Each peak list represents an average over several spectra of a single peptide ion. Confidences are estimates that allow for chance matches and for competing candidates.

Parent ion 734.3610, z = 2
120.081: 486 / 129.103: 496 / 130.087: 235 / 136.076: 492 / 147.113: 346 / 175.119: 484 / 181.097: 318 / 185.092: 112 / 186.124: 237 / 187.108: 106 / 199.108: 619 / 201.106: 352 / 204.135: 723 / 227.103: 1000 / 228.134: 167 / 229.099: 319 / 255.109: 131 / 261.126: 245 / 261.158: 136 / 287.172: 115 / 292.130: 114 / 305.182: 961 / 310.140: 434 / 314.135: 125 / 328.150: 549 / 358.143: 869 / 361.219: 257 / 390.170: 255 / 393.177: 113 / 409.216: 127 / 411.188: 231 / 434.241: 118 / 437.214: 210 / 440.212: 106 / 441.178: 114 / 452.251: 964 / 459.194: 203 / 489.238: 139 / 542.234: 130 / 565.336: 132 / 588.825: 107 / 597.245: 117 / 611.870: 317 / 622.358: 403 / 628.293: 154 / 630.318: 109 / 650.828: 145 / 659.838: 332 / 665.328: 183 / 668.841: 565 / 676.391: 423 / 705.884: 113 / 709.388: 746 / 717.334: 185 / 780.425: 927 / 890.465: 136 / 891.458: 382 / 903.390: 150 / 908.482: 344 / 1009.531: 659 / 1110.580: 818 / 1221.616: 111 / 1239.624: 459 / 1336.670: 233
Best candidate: MPETTQASGIFTGK, confident
Modifications: none
Theoretical neutral mass: 1466.7075 Da
Intensity explained: 74%
Bonds covered: 13 of 13
Protein match: Translocation and assembly module subunit TamB (tamB, P39321)
Location: 743-756
Taxon: Escherichia coli
Fragment ions: 120.081 -> imm(F) | 129.103 -> y1-H2O | 130.087 -> y1-NH3 | 147.113 -> y1 | 186.124 -> y2-H2O | 187.108 -> y2-NH3 | 199.108 -> internal PE-CO | 201.106 -> a2 | 204.135 -> y2 | 227.103 -> internal PE | 229.099 -> b2 | 261.158 -> internal IF | 287.172 -> y3-H2O | 305.182 -> y3 | 310.140 -> internal PET-H2O | 328.150 -> internal PET | 358.143 -> b3 | 434.241 -> y4-H2O | 441.178 -> b4-H2O | 452.251 -> y4 | 459.194 -> b4 | 542.234 -> b5-H2O | 565.336 -> y5 | 622.358 -> y6 | 628.293 -> internal PETTQA | 659.838 -> y13-H2O(2+) | 668.841 -> y13(2+) | 709.388 -> y7 | 780.425 -> y8 | 891.458 -> y9-NH3 | 903.390 -> b9 | 908.482 -> y9 | 1009.531 -> y10 | 1110.580 -> y11 | 1221.616 -> y12-H2O | 1239.624 -> y12 | 1336.670 -> y13

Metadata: The sample originates from Escherichia coli. Fragmentation used: HCD.